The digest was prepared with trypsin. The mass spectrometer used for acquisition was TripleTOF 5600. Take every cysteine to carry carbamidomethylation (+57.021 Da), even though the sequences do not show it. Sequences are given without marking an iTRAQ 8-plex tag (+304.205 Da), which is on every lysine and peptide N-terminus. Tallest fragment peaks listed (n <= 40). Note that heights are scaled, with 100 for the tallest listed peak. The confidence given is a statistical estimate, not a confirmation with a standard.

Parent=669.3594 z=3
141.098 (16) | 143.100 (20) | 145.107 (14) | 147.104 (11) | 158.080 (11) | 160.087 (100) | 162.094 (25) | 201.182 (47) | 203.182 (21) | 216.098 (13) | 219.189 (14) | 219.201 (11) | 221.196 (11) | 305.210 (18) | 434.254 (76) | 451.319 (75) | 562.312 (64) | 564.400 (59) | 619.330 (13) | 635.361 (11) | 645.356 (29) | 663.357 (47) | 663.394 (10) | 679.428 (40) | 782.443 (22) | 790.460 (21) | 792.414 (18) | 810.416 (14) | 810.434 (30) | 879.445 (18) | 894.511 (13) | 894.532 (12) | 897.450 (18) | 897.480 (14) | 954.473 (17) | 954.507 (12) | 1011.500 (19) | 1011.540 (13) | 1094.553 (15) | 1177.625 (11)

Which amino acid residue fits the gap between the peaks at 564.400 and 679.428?
The gap amounts to 115.028; the matching residue is aspartate (D) at residue mass 115.027.

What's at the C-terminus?
Lysine, i.e. K.

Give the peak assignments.
- y1+ +K, 451.319
- y2+ +I, 564.400
- y3+ +D, 679.428
- y5+ +SQ, 894.511
- b1+ +E, 434.254
- b2+ +Q, 562.312
- b3+ +T, 663.357
- b4+ +F, 810.434
- b5+ +S, 897.450
- b6+ +G, 954.473
- b7+ +G, 1011.500
- y4-NH3+, 790.460
- b3-H2O+, 645.356
- b4-H2O+, 792.414
- b5-H2O+, 879.445
- b8-H2O+, 1094.553
- a3+, 635.361
- internal-SQ, 216.098
- cleaved tag, 305.210

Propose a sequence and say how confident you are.
#1 EQTFSGGTSQDIK | 0.99

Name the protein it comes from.
Thyroid hormone receptor-associated protein 3 (Thrap3, Q569Z6), residues 203 to 215.

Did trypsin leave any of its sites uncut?
No missed cleavages.

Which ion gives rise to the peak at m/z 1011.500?
At m/z 1011.500: b7+, corresponding to the first 7 residues (EQTFSGG), charge 1+.